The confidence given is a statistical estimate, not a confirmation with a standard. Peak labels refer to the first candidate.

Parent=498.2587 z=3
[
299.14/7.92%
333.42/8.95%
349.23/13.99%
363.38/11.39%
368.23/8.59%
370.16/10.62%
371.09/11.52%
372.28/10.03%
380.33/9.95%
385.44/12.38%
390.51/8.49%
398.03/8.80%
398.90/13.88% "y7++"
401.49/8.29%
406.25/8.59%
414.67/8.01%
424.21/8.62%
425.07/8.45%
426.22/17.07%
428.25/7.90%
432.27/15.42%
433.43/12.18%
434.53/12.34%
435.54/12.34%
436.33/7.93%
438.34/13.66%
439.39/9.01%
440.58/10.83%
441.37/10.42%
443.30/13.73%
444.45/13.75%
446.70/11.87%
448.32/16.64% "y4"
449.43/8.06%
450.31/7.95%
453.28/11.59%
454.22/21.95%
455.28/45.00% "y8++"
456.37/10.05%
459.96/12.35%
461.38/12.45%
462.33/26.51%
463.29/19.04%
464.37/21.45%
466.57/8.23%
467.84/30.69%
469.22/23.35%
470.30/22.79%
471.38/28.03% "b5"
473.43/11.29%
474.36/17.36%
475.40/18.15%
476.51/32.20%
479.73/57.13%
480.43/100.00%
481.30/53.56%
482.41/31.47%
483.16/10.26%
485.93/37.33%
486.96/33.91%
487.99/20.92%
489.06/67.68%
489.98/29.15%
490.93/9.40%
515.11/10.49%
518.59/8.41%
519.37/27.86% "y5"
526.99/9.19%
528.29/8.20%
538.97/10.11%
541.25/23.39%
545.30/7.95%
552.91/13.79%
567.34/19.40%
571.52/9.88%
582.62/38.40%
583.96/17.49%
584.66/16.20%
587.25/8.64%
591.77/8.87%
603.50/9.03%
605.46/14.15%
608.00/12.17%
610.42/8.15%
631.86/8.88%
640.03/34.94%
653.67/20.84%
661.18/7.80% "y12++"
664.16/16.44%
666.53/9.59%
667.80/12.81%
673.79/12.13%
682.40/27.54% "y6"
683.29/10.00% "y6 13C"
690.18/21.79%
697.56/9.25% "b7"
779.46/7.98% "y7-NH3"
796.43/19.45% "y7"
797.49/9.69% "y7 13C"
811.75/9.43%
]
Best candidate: TANIALLNYADGEK (confidence 99%)
Formula: C65H105N17O23
Error: -1.8 ppm
Share of listed intensity explained: 13%
From protein: Large ribosomal subunit protein uL2 (rplB, Q18CG3)
Position in protein: 88-101
Taxon: Clostridioides difficile
Measured neutral mass: 1491.754 Da
Order taken from the database: T1-A2, N3-A5, D11-K14

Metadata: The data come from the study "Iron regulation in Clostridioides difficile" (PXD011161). Sample species: Clostridioides difficile 050-P50-2011. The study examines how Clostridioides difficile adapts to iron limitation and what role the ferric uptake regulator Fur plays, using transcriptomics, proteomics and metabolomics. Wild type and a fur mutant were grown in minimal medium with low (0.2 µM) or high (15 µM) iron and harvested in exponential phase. Proteolysis was carried out with trypsin. Peptides were fragmented with CID and the spectra were recorded on LTQ Orbitrap Elite. Fragment m/z values are accurate only to about 0.5.